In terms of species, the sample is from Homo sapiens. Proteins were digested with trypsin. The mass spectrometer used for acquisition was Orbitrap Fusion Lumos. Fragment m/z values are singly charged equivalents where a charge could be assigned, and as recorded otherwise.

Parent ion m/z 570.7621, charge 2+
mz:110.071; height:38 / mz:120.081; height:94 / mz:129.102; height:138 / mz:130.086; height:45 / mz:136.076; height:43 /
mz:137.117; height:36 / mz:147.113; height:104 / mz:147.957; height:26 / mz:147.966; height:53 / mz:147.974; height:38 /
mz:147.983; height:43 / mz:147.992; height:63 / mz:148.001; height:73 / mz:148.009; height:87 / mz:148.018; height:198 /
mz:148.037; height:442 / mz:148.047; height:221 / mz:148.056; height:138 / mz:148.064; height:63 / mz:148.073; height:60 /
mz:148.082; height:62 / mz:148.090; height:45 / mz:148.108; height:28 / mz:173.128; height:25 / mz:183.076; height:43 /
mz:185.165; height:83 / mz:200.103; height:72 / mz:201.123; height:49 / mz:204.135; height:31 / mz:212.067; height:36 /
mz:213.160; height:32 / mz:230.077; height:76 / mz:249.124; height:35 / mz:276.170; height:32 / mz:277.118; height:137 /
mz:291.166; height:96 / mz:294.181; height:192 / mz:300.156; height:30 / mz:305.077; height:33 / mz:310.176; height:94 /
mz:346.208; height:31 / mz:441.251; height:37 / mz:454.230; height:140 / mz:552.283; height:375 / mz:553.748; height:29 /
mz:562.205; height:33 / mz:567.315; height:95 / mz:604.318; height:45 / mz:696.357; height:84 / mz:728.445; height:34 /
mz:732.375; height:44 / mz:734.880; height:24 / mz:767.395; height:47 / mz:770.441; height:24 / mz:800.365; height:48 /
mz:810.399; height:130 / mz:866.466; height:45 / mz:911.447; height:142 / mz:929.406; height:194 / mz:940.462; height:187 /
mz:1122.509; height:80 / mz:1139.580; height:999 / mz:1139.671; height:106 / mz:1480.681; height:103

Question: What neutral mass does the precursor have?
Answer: Neutral mass = 2 × (m/z − 1.00728) = 1139.510 Da.

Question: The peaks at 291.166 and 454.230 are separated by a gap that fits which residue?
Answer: Gap 163.064: tyrosine (Y), residue mass 163.063.

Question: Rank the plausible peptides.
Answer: DNTNEIYSGK
How sure: 0.99
Other contenders: none found

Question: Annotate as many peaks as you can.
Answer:
- y1-H2O, 129.102
- y1-NH3, 130.086
- immonium Y, 136.076
- y1, 147.113
- y2, 204.135
- b2-H2O, 212.067
- b2, 230.077
- y3, 291.166
- y4, 454.230
- y5, 567.315
- y6, 696.357
- y7, 810.399
- y8, 911.447

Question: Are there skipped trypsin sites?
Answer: Zero.

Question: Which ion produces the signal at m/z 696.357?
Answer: m/z 696.357 corresponds to y6, i.e. the last 6 residues (EIYSGK), charge 1+.